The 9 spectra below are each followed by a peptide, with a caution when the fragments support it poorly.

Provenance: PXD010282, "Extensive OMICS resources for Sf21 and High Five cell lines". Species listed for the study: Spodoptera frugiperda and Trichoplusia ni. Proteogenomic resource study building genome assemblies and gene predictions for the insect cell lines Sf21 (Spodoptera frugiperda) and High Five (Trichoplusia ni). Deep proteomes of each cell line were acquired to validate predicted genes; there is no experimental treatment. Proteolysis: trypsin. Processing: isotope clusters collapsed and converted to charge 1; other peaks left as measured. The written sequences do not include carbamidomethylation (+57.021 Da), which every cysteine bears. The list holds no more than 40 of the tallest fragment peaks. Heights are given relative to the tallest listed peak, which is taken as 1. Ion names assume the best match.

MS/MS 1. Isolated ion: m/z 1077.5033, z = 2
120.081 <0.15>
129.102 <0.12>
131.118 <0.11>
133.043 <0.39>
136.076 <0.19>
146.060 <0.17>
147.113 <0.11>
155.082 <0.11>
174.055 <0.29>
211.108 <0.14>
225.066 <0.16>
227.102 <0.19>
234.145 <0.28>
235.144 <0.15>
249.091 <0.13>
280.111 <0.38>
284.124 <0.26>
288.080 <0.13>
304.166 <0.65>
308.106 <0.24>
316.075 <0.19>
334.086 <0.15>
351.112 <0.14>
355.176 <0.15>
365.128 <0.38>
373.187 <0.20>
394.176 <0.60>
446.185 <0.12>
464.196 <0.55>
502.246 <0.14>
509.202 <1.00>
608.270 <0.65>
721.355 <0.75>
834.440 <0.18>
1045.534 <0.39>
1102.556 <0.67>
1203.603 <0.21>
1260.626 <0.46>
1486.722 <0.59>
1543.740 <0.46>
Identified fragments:
509.202,y4
721.355,y6
1102.556,y10
608.270,y5
304.166,b2
394.176,y3
1486.722,y14
464.196,b3
1543.740,y15
1260.626,y12
1045.534,y9
133.043,imm(C(cam))
365.128,int. CFG
280.111,int. CF-CO
234.145,y2
284.124,int. GPE
308.106,int. CF
1203.603,y11
227.102,int. PE
834.440,y7
120.081,imm(F)
351.112,int. W[Trp->Kynurenin]C
129.102,y1-H2O
446.185,b3-H2O
147.113,y1
155.082,int. GP
Interpretation: IW[Trp->Kynurenin]CFGPEGTGPNILVDCSK (confidence 90%)
Bonds covered: 15 of 18 | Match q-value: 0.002 | Residues the ladder does not order: I1-W2, P6-E7, P11-N12

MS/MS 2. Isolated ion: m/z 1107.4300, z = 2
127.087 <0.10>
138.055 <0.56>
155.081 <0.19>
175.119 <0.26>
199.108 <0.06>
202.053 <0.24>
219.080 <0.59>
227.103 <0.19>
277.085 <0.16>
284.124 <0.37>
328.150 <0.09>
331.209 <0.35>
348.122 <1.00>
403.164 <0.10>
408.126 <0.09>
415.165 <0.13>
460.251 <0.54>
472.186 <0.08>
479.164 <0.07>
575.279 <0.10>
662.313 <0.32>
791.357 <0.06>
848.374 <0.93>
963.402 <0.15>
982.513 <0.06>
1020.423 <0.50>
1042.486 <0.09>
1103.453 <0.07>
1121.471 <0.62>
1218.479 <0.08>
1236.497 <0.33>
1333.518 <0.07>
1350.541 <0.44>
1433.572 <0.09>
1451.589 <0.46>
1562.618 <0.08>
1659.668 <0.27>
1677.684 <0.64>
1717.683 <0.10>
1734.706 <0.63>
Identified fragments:
348.122,b3
848.374,y8
1677.684,y16
1734.706,y17
1121.471,y11
219.080,b2
460.251,y4
1020.423,y10
1451.589,y14
1350.541,y13
284.124,b3-CH4SO
331.209,y3
1236.497,y12
662.313,y6
1659.668,y16-H2O
175.119,y1
155.081,b2-CH4SO
227.103,int. PE
277.085,int. M[Oxidation]E
963.402,y9
415.165,b4-CH4SO
575.279,y5
1717.683,y17-NH3
328.150,int. PET
408.126,int. M[Oxidation]EM
1433.572,y14-H2O
1562.618,y15-H2O
472.186,b5-CH4SO
1218.479,y12-H2O
479.164,b4
1333.518,y13-NH3
1103.453,y11-H2O
199.108,int. PE-CO
791.357,y7
Interpretation: AM[Oxidation]EMGPETNDTGDGESDEGVR as its M+1 isotope (confidence 99%)
Bonds covered: 17 of 20 | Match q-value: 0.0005 | Residues the ladder does not order: A1-M2, P6-E7, G19-V20

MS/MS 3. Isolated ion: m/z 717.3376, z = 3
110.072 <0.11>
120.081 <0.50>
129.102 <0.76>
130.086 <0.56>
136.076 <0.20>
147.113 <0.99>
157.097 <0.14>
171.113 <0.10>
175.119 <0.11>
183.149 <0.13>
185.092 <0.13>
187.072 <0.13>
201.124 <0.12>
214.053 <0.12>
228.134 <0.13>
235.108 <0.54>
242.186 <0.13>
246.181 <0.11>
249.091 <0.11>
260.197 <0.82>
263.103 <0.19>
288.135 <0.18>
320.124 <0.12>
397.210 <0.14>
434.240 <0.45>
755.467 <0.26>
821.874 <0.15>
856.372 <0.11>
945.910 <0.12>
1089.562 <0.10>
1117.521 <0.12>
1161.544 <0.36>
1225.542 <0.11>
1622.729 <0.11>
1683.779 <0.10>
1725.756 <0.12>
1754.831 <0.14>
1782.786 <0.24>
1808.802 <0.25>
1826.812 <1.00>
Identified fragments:
1826.812,b17-CH4SO
147.113,y1
260.197,y2
129.102,y1-H2O
130.086,y1-NH3
120.081,imm(F)
1161.544,b10-CH4SO
242.186,y2-H2O
185.092,b2-CH4SO
320.124,int. DGF
1225.542,b10
249.091,b2
Interpretation: TM[Oxidation]LELLNQLDGFSSTADIK and a calcium ion in place of two protons (+37.947 Da), position not fixed by the fragments (confidence 40%)

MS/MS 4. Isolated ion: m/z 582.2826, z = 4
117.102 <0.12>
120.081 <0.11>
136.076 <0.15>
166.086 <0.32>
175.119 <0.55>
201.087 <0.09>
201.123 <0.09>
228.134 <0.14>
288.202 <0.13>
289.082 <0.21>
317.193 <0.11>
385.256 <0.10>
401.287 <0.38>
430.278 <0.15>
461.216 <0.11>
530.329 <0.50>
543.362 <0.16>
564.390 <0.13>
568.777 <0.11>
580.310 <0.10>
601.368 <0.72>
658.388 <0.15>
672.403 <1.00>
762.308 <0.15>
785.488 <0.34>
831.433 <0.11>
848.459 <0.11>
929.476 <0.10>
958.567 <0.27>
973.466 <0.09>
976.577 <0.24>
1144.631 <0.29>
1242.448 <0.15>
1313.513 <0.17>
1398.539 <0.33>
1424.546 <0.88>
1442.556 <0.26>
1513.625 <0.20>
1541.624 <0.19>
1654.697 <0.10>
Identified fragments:
672.403,y6
1424.546,b14-H2O
601.368,y5
175.119,y1
530.329,y4
401.287,y3
785.488,y7
1442.556,b14
1513.625,a15
1541.624,b15
1242.448,b12
228.134,b2
288.202,y2
1654.697,b16
201.123,int. VT
201.087,int. AE
Interpretation: VQDDEVGDGTTSVTVLAAELLR + a calcium ion in place of two protons (+37.947 Da) (site open) (confidence 40%)

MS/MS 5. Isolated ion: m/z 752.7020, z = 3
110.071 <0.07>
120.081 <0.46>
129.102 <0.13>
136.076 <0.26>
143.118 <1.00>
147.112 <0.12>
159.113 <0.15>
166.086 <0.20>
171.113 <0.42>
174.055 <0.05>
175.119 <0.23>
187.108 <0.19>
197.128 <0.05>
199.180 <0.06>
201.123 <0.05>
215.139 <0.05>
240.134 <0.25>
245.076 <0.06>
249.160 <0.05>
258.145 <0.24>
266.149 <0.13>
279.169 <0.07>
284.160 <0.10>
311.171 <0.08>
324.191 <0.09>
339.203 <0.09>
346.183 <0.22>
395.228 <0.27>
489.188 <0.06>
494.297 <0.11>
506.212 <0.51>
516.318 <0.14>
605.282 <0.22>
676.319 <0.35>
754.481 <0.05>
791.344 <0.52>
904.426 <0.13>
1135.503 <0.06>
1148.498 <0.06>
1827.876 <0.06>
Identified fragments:
143.118,a2
791.344,y7
506.212,y4
120.081,imm(F)
171.113,b2
676.319,y6
240.134,b3-H2O
258.145,b3
175.119,y1
605.282,y5
346.183,y3
187.108,int. VS
159.113,int. VS-CO
904.426,y8
266.149,int. PSV-H2O
284.160,int. PSV
339.203,b4-H2O
489.188,y4-NH3
Interpretation: AVSVAPSVLFIDEIDAVCGNR plus an aluminium ion in place of three protons (+23.958 Da), site not determined (confidence 40%)

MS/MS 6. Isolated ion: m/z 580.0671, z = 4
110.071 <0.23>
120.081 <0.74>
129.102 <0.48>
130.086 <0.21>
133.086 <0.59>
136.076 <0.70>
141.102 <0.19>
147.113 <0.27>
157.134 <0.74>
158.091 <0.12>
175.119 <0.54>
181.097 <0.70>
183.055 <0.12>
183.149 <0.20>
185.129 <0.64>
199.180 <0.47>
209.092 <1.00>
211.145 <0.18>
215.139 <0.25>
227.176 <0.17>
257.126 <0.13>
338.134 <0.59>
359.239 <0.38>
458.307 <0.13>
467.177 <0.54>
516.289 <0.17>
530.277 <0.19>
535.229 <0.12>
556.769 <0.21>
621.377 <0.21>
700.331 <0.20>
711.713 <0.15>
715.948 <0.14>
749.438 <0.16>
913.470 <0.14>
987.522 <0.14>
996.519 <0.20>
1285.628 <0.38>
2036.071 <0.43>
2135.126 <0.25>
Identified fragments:
157.134,a2
136.076,imm(Y)
185.129,b2
175.119,y1
2036.071,y18
359.239,y3
556.769,y9++
621.377,y5
700.331,y12++
749.438,y6
913.470,y16++
458.307,y4
158.091,y1-NH3
Interpretation: LAPPLVTLLSAEPEVQYVALR plus a calcium ion in place of two protons (+37.947 Da), site not determined (confidence 90%)

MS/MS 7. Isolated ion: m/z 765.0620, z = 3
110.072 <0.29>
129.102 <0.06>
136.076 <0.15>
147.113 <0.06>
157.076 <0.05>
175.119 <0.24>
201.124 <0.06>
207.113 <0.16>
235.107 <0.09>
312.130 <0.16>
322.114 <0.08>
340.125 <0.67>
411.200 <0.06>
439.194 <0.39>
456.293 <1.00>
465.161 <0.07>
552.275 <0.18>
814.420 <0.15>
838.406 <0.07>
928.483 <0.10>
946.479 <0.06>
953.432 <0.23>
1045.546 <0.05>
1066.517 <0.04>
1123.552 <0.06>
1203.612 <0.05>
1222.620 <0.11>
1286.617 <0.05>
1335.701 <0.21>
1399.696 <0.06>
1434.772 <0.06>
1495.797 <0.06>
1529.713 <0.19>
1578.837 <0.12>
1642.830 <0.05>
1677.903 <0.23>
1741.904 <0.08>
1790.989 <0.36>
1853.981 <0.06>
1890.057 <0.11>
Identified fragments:
456.293,y4
340.125,b3
439.194,b4
1790.989,y17-CH4SO
110.072,imm(H)
175.119,y1
1677.903,y16-CH4SO
1335.701,y12-H2O
552.275,b5
312.130,a3
1578.837,y15-CH4SO
1890.057,y18-CH4SO
322.114,b3-H2O
1741.904,y16
201.124,int. SI
411.200,a4
1495.797,y14
1642.830,y15
Interpretation: [Formyl]-SSHVIVM[Oxidation]AATNRPNSIDPALR (confidence 40%)

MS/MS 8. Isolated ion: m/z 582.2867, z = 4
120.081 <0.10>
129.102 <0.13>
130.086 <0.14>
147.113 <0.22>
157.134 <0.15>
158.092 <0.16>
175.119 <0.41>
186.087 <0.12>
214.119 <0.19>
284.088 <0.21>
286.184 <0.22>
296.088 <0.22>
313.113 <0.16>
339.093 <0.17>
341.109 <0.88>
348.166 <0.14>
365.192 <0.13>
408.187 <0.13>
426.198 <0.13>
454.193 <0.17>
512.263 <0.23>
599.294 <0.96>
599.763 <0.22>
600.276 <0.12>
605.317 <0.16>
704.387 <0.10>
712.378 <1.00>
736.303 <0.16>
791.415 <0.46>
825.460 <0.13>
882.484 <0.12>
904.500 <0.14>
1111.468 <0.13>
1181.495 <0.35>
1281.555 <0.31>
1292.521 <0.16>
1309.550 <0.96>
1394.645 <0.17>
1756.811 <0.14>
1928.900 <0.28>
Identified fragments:
1309.550,b13
791.415,y7
1181.495,b12
1281.555,a13
1928.900,y18
147.113,y1
214.119,b2
1292.521,b13-NH3
605.317,y5
130.086,y1-NH3
904.500,y8
1756.811,y16
129.102,y1-H2O
704.387,y6
Interpretation: VNAITAACEAAAQILSVDETIK with a calcium ion in place of two protons (+37.947 Da) (unlocalised) (confidence 40%)

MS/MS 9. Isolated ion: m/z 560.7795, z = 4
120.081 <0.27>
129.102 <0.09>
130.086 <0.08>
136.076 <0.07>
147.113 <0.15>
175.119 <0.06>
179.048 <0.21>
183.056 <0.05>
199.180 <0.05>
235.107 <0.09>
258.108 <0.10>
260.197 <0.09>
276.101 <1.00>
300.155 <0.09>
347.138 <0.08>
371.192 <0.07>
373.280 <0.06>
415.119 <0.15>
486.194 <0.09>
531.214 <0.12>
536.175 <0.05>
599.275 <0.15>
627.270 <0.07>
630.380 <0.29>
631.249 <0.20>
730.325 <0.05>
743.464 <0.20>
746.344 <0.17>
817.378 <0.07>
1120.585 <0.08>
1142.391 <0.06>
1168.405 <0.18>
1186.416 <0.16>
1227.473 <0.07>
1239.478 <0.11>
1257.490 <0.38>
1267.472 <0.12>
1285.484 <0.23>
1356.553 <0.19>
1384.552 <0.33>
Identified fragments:
1257.490,a13
1384.552,b14
630.380,y6
1285.484,b13
743.464,y7
1356.553,a14
1168.405,b12-H2O
1186.416,b12
147.113,y1
1267.472,b13-H2O
258.108,int. AGE
260.197,y2
300.155,int. AEV
129.102,y1-H2O
130.086,y1-NH3
371.192,int. LAGE
373.280,y3
Interpretation: SQDAEVGDGTTSVVILAGELLK and a calcium ion in place of two protons (+37.947 Da), position not fixed by the fragments (confidence 40%)